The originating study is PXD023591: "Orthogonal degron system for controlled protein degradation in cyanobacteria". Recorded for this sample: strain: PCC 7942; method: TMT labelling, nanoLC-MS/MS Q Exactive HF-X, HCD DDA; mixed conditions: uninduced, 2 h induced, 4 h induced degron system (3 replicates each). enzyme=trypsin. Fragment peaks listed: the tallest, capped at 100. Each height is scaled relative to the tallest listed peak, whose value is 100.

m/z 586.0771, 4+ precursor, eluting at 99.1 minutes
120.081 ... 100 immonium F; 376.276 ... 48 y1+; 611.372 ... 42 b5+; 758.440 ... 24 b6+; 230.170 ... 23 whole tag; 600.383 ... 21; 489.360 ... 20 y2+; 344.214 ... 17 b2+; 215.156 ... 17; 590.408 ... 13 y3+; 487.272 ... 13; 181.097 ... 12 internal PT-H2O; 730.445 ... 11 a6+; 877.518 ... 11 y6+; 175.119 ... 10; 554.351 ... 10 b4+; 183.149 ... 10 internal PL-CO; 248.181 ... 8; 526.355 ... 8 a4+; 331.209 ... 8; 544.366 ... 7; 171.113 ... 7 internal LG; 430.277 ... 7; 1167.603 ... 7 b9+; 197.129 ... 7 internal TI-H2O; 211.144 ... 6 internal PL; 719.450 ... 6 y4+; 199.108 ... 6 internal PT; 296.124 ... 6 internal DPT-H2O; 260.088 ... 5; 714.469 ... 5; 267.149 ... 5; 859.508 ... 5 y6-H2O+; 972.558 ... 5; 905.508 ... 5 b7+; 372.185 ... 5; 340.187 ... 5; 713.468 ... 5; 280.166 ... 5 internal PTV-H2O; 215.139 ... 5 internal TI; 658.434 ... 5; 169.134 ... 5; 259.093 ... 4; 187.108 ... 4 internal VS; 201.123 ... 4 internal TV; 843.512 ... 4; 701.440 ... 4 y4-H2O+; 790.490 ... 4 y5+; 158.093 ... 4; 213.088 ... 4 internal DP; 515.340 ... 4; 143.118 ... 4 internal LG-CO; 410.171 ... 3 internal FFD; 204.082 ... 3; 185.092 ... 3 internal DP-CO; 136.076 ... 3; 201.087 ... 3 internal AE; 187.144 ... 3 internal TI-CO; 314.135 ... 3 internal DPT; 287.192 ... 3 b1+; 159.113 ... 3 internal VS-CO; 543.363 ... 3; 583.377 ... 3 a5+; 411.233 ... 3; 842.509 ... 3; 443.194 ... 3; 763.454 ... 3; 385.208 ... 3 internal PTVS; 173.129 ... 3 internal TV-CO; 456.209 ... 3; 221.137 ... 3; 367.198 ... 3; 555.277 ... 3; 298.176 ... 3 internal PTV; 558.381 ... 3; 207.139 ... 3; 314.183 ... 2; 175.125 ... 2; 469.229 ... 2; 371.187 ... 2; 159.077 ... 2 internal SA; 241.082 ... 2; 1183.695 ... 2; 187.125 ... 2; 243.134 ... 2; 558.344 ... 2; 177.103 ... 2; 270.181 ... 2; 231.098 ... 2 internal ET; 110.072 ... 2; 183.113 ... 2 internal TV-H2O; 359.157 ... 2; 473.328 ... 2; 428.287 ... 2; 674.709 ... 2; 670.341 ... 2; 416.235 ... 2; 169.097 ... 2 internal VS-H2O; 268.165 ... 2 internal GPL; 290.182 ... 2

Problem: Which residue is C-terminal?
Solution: K, that is, lysine.

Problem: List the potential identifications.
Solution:
1) [TMT6plex]-GGPLGFFFDPTVSAETIK[TMT6plex] (confidence 99%)

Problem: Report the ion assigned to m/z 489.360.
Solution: Assignment for m/z 489.360: y2+, i.e. the last 2 residues (IK), charge 1+.